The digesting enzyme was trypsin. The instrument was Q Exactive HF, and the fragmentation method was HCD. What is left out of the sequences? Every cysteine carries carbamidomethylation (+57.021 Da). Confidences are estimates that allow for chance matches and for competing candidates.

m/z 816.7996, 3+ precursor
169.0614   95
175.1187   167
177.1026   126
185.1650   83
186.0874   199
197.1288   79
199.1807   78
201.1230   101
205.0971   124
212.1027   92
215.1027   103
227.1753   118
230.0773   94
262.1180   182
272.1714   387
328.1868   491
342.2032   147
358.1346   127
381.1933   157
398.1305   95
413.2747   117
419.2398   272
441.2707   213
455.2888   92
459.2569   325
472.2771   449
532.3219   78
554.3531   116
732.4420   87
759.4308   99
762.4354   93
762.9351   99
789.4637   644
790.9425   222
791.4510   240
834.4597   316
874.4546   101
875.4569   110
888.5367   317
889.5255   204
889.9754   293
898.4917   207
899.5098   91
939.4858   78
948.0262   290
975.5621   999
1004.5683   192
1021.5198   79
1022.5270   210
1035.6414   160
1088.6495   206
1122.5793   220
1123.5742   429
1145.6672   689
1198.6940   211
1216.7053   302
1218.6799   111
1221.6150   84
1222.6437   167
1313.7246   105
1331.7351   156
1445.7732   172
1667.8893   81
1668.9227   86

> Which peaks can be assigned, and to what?
459.2569: y(4), 1035.6414: y(9), 1198.6940: y(10), 1313.7246: y(11), 762.4354: y(13)^2, 790.9425: y(14)^2, 834.4597: y(15)^2, 898.4917: y(16)^2, 948.0262: y(17)^2, 1004.5683: y(18)^2, 215.1027: b(2), 328.1868: b(3), 441.2707: b(4), 554.3531: b(5), 889.9754: y(16)-NH3^2, 413.2747: a(4), 342.2032: internal DLI, 455.2888: internal DLIL, 762.9351: y(13)^2 iso1, 791.4510: y(14)^2 iso1

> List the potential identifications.
VDLILVQSGPLDYPRPLLPNTK 99%

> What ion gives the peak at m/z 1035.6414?
The peak at m/z 1035.6414 is y(9): the last 9 residues (PRPLLPNTK), charge 1+.

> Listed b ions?
b2, b3, b4 and b5.

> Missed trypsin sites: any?
No.

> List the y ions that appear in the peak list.
y4, y9, y10, y11, y13, y14, y15, y16, y17 and y18.